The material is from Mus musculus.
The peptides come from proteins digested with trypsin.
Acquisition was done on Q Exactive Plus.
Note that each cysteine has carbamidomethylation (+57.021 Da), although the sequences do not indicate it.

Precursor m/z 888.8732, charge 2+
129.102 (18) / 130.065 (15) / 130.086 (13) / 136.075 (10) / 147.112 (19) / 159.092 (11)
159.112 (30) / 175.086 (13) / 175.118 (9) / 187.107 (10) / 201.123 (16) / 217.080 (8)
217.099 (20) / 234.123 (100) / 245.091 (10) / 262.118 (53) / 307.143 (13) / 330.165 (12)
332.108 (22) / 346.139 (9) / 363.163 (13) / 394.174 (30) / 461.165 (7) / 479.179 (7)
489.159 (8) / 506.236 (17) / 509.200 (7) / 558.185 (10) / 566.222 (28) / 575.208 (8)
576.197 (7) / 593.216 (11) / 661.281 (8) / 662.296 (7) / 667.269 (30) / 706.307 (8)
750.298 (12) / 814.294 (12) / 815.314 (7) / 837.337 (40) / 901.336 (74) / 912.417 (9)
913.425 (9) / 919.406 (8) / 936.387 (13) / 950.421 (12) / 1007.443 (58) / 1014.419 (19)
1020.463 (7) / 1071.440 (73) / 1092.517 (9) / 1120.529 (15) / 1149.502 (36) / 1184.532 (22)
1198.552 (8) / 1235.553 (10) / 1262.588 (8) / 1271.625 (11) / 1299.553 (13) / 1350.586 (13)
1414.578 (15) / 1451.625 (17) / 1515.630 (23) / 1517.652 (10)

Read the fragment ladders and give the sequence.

For precursor m/z 888.8732 and charge 2+: neutral mass 1775.732 Da.

In the y series, reading runs from the C-terminus and begins at water plus a proton (19.018):
y1 147.112: +128.094 = K
y2 307.143: +160.031 = C(+57.02)
y3 394.174: +87.031 = S
y4 509.200: +115.026 = D
y5 566.222: +57.022 = G
y6 667.269: +101.047 = T
y8 901.336: +234.067 = a gap that could be M(+15.99) + S
y9 1014.419: +113.083 = L/I
y10 1071.440: +57.021 = G
y11 1184.532: +113.092 = L/I
y12 1299.553: +115.021 = D
y13 1414.578: +115.025 = D
y14 1515.630: +101.052 = T
What remains between the final y ion and the whole peptide (MH+)? 261.11 = a gap that could be F + N

b ladder, read from the N-terminal end, beginning with a proton (1.007):
b2 262.118: +261.111 = a gap that could be F + N
b3 363.163: +101.045 = T
b5 593.216: +230.053 = a gap consistent with D + D
b6 706.307: +113.091 = L/I

These singly charged ions give only part of the sequence: (261.111 Da)TDDLGL(234.067 Da)TGDSCK. L stands for leucine or isoleucine, which have the same mass.

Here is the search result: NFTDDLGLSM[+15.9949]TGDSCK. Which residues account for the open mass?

NF accounts for the 261.111 gap (calc. 261.111).
SM[+15.9949] accounts for the 234.067 gap (calc. 234.067).
The peptide's calculated mass is 1775.734 Da.

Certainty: 99%
Peaks accounted for: y1-H2O+ 129.102, y1-NH3+ 130.086, y1+ 147.112, int(LS) 201.123, int(TD) 217.080, a2+ 234.123, b2-NH3+ 245.091, b2+ 262.118, y2+ 307.143, int(TDD) 332.108, b3-NH3+ 346.139, b3+ 363.163, y3+ 394.174, b4-NH3+ 461.165, int(FTDD) 479.179, y4+ 509.200, y5+ 566.222, b5-H2O+ 575.208, b5-NH3+ 576.197, b5+ 593.216, y6+ 667.269, b6+ 706.307, y8-CH4SO+ 837.337, y8+ 901.336, y9-CH4SO+ 950.421, y10-CH4SO+ 1007.443, y9+ 1014.419, y10+ 1071.440, y11-CH4SO+ 1120.529, y11+ 1184.532, y12-CH4SO+ 1235.553, y12+ 1299.553, y13-CH4SO+ 1350.586, y13+ 1414.578, y14-CH4SO+ 1451.625, y14+ 1515.630